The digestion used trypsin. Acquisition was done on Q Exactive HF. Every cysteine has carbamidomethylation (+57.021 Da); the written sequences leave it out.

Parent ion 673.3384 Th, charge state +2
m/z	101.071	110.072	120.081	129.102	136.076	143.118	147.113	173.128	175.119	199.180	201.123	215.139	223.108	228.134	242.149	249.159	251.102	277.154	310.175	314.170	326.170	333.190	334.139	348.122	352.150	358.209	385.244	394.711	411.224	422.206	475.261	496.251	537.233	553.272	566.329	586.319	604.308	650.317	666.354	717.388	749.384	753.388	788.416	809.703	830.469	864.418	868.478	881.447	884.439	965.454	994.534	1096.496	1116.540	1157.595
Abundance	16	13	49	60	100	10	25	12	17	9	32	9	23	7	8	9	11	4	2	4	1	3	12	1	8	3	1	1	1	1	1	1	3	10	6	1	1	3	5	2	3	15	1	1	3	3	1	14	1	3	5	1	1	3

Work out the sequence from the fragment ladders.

The precursor's neutral mass is 1344.662 Da, given m/z 673.3384 and charge 2+.

y series, reading in from the C-terminus, initial value water plus a proton (19.018):
y1 175.119: +156.101 = R
y3 333.190: +158.071 = possibly A + S, or G + T (order not shown)
y4 496.251: +163.061 = Y
y5 553.272: +57.021 = G
y6 666.354: +113.082 = L/I
y7 753.388: +87.034 = S
y8 881.447: +128.059 = Q
y9 994.534: +113.087 = L/I
y10 1157.595: +163.061 = Y
Remaining mass between the last y ion and MH+: 188.07 = possibly G + M, or S + T (order not shown)

These singly charged ions give only part of the sequence: <188.07>YLQSLGY<158.071>R. Read L as L or I.

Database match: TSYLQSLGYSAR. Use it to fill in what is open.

The gap of 188.07 is TS, calculated 188.080.
The gap of 158.071 is SA, calculated 158.069.
Whole peptide: calculated 1344.667 Da, measured 1344.662.

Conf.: 0.90
Peaks accounted for: 101.071 (Q immonium) | 136.076 (Y immonium) | 175.119 (y1+) | 333.190 (y3+) | 334.139 (b3-H2O+) | 352.150 (b3+) | 496.251 (y4+) | 553.272 (y5+) | 666.354 (y6+) | 753.388 (y7+) | 864.418 (y8-NH3+) | 881.447 (y8+) | 994.534 (y9+) | 1157.595 (y10+)